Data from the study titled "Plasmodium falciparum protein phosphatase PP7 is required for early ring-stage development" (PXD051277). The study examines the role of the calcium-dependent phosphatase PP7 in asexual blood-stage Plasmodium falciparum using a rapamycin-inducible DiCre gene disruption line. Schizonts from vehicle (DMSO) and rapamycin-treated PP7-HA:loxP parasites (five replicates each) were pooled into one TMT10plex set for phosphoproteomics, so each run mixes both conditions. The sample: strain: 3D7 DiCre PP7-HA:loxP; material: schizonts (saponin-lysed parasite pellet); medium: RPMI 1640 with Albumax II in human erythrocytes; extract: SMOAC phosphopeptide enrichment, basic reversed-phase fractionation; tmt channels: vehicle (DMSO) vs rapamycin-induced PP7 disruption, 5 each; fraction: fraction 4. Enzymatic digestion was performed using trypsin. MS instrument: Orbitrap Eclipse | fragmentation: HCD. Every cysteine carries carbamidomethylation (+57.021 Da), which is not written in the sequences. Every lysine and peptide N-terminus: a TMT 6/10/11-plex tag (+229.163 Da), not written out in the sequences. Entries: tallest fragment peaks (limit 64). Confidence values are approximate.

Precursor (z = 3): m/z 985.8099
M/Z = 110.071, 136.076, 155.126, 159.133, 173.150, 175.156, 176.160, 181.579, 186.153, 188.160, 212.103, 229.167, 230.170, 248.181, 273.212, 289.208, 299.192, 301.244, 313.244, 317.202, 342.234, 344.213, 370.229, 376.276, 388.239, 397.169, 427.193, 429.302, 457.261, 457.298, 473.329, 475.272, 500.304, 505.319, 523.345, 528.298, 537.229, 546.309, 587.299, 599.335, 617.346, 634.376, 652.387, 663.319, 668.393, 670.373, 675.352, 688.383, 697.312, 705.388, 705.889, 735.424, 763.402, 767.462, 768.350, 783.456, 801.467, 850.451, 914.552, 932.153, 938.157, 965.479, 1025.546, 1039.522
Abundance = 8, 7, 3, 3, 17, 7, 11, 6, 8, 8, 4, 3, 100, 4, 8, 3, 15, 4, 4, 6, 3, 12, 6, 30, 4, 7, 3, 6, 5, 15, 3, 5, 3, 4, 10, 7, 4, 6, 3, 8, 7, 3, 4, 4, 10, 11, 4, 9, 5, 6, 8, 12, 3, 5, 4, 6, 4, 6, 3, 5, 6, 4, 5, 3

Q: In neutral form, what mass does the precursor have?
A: Computed: 2954.408 Da. Method: (m/z − 1.00728) × 3.

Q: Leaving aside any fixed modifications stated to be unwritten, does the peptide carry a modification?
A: Yes, the peptide carries phosphorylation on S13 and oxidation on M17.

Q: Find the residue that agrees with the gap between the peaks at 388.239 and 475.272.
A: Spacing 87.033 -> serine (S), residue mass 87.032.

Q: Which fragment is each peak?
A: 376.276 -> y1 +K, 523.345 -> y2 +F, 652.387 -> y3 +E, 317.202 -> b1 +S, 388.239 -> b2 +A, 475.272 -> b3 +S, 546.309 -> b4 +A, 617.346 -> b5 +A, 688.383 -> b6 +A, 801.467 -> b7 +I, 914.552 -> b8 +L, 634.376 -> y3-H2O, 735.424 -> y4-CH4SO, 850.451 -> y5-CH4SO, 965.479 -> y6-CH4SO, 370.229 -> b2-H2O, 457.261 -> b3-H2O, 528.298 -> b4-H2O, 599.335 -> b5-H2O, 670.373 -> b6-H2O, 783.456 -> b7-H2O, 289.208 -> a1, 230.170 -> cleaved tag

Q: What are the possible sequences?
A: SASAAAILEEDDS(+79.97)KDDM(+15.99)EFK
Confidence in the match: 0.95
Other candidates: none close

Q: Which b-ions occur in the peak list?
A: b1, b2, b3, b4, b5, b6, b7 and b8.

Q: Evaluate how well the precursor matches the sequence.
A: The error is +0.1 ppm relative to the theoretical m/z of 985.8098.